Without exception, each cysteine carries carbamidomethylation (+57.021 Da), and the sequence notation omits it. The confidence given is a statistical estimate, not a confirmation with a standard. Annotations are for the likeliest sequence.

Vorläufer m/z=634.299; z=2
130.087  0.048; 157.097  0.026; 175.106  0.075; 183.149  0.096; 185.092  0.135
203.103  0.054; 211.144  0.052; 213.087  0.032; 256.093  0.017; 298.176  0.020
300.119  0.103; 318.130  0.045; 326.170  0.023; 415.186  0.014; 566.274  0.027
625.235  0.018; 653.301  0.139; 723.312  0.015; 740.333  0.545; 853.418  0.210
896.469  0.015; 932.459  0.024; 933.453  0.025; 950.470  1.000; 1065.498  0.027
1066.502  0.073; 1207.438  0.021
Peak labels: 566.274 -> y4; 653.301 -> y5 +S; 740.333 -> y6 +S; 853.418 -> y7 +L; 950.470 -> y8 +P; 1065.498 -> y9 +D; 203.103 -> b2 +TT; 318.130 -> b3 +D; 415.186 -> b4 +P; 723.312 -> y6-NH3; 932.459 -> y8-H2O; 933.453 -> y8-NH3; 185.092 -> b2-H2O; 300.119 -> b3-H2O; 175.106 -> a2; 183.149 -> int PL-CO; 211.144 -> int PL; 213.087 -> int DP; 298.176 -> int PLS; 326.170 -> int DPL
Likeliest peptide: TTDPLSSNNYR
Match confidence: 0.99
Chemical formula: C52H82N16O21
Share of listed intensity explained: 92%
Protein match: Uncharacterized protein LOC113503390 (LOC113503390, A0A7E5WL96)
Position in protein: 1966-1976
Order not shown by the fragments: N8-R11

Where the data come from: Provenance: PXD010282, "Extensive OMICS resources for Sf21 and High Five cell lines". Organisms in this study: Spodoptera frugiperda and Trichoplusia ni. Conditions of this sample: strain: High Five; material: cells; extract: tryptic peptides, high pH reversed-phase prefractionated; method: MaxQuant Andromeda peak list, HCD FTMS. Peptides were produced with trypsin as the protease. Note that fragments of known charge are reported as if singly charged.